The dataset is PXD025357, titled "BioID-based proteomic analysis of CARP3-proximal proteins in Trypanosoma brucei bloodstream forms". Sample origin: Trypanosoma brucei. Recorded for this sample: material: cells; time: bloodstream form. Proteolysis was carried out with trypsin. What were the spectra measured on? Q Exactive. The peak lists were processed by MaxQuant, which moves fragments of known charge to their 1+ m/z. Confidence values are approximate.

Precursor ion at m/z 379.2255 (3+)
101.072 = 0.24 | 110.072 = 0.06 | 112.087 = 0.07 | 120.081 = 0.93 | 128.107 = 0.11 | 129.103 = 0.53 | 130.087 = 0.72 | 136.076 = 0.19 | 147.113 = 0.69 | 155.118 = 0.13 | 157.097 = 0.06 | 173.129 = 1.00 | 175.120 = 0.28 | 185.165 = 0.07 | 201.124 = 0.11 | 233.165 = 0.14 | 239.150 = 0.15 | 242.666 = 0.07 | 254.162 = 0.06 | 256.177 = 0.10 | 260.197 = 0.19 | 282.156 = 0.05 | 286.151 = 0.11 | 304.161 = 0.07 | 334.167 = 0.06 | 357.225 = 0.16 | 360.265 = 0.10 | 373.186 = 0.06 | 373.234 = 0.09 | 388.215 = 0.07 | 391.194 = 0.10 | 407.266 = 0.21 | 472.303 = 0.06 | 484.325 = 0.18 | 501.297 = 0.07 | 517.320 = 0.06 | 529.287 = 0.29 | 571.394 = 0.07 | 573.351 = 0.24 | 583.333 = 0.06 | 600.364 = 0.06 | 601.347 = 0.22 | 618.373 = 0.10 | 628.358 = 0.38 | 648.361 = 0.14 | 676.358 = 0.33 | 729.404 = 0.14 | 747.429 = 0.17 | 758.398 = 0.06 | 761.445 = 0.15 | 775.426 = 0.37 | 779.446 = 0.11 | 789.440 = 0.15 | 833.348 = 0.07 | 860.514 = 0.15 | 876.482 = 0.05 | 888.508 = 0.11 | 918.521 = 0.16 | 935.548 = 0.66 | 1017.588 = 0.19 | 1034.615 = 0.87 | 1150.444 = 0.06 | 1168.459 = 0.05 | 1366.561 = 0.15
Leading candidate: TVRPFQFIK
Confidence in the match: confident, 99%
Modifications: none | Bonds covered: 7 of 8 | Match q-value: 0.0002 | Species: Trypanosoma brucei | Order not shown by the fragments: P4-F5
Ion assignments: {"147.113": "y1", "260.197": "y2", "407.266": "y3", "779.446": "y6", "935.548": "y7", "1034.615": "y8", "201.124": "b2", "357.225": "b3", "601.347": "b5", "729.404": "b6", "876.482": "b7", "129.103": "y1-H2O", "130.087": "y1-NH3", "918.521": "y7-NH3", "1017.588": "y8-NH3", "583.333": "b5-H2O", "173.129": "a2", "573.351": "a5", "254.162": "internal RP", "256.177": "internal VR", "373.186": "internal PFQ", "529.287": "internal RPFQ", "101.072": "immonium Q", "112.087": "immonium R-NH3", "120.081": "immonium F"}